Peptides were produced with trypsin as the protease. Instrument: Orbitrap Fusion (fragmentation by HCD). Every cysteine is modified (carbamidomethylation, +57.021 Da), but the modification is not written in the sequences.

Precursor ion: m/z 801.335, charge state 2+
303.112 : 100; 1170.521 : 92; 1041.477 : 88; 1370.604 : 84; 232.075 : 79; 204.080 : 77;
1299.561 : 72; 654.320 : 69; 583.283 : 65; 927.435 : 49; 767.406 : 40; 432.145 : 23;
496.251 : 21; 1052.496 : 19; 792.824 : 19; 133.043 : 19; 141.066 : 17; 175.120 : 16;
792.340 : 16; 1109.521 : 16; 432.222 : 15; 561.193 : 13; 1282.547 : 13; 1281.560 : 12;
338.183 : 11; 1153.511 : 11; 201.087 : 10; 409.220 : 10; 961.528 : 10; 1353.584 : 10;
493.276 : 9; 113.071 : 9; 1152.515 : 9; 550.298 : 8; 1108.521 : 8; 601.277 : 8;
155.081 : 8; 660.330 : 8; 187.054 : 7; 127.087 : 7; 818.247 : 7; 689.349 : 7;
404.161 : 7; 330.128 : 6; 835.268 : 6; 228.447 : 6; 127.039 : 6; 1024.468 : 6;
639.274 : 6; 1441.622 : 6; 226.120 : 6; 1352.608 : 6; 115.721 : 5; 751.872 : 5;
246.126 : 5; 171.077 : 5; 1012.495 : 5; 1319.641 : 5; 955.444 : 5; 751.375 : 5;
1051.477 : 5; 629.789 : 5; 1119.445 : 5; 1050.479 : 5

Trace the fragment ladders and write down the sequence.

For precursor m/z 801.335 and charge 2+: neutral mass 1600.655 Da.

y series, reading in from the C-terminus, initial value water plus a proton (19.018):
y1 175.120: +156.102 = R
y2 338.183: +163.063 = Y
y3 409.220: +71.037 = A
y4 496.251: +87.031 = S
y5 583.283: +87.032 = S
y6 654.320: +71.037 = A
y7 767.406: +113.086 = L/I
y8 927.435: +160.029 = C(+57.02)
y9 1041.477: +114.042 = N
y10 1170.521: +129.044 = E
y11 1299.561: +129.040 = E
y12 1370.604: +71.043 = A
Last y ion to whole peptide (MH+): 231.06 = a gap that may be A + C(+57.02) (this step gives no order)

b ions in order from the N-terminus, measured from a proton (1.007):
b2 232.075: +231.068 = a gap that may be A + C(+57.02) (this step gives no order)
b3 303.112: +71.037 = A
b5 561.193: +258.081 = a gap consistent with E + E
b7 835.268: +274.075 = a gap that may be C(+57.02) + N (this step gives no order)

So far the sequence reads {231.068}AEENCLASSAYR, with masses in place of the unread parts. I and L are not distinguished.

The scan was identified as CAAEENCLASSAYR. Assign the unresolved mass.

- C[+57.0215]A: calculated 231.068, observed 231.068
Calculated mass 1600.661 Da; observed 1600.655 Da.

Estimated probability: 99%
Fragment annotation:
175.120  y(1)+
338.183  y(2)+
409.220  y(3)+
496.251  y(4)+
583.283  y(5)+
654.320  y(6)+
767.406  y(7)+
927.435  y(8)+
1041.477  y(9)+
1170.521  y(10)+
1299.561  y(11)+
1370.604  y(12)+
232.075  b(2)+
303.112  b(3)+
561.193  b(5)+
835.268  b(7)+
1152.515  y(10)-H2O+
1281.560  y(11)-H2O+
1282.547  y(11)-NH3+
1353.584  y(12)-NH3+
818.247  b(7)-NH3+
133.043  a(1)+
204.080  a(2)+
792.340  precursor-H2O++
792.824  precursor-NH3++
201.087  AE internal
330.128  AEE internal
1153.511  y(10)-H2O+ isotope